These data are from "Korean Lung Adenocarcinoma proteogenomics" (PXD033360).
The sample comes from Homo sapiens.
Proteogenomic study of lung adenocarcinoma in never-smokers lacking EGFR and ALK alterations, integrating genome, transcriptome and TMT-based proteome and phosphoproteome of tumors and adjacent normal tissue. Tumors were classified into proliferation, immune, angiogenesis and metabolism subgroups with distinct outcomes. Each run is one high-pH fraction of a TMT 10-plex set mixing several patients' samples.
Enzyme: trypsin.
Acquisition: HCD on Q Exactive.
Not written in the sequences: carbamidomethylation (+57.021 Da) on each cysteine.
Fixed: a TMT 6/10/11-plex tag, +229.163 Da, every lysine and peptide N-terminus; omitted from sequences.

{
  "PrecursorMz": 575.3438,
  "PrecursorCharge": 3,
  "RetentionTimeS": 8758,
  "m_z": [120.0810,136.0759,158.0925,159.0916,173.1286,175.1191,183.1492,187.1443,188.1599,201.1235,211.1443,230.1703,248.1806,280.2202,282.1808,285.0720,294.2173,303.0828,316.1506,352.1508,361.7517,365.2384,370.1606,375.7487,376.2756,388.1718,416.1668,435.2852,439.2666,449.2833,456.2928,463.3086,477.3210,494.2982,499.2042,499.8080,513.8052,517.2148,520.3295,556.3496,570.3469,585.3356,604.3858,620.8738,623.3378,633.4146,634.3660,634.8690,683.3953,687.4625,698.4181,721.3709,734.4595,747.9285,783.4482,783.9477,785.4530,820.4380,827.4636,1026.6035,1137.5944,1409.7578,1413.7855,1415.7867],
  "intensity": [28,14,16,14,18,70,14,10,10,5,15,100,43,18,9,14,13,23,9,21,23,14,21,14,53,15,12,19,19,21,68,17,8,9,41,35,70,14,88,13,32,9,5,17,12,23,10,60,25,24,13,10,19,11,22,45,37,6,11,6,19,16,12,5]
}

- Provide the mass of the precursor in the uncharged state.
  Taking the proton mass 1.00728 off the m/z and then multiplying by 3 gives 1723.010 Da.

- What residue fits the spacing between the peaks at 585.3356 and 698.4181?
  Delta = 113.0825; match: leucine or isoleucine (L/I) (residue mass 113.0841).

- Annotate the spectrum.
  - y1 +R, 175.1191
- y4 +PLA, 456.2928
- y5 +E, 585.3356
- y6 +L, 698.4181
- y7 +E, 827.4636
- y9 +YF, 1137.5944
- b1(2+) +K, 294.2173
- b2(2+) +Y, 375.7487
- b3(2+) +F, 449.2833
- b4 +E, 1026.6035
- b4(2+), 513.8052
- b5(2+) +L, 570.3469
- b6(2+) +E, 634.8690
- b7(2+) +P, 683.3953
- y1-17, 158.0925
- y4-17, 439.2666
- int PLA, 282.1808
- imm F, 120.0810
- imm Y, 136.0759
- tag ion, 230.1703

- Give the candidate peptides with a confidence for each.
  KYFELEPLAR (0.99)

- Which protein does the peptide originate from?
  ADP-ribosylation factor-like protein 15 (ARL15, Q9NXU5), residues 157 to 166.

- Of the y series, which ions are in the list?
  y1, y4, y5, y6, y7 and y9.

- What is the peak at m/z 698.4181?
  The ion y6 gives the peak at m/z 698.4181; it corresponds to the last 6 residues (LEPLAR), charge 1+.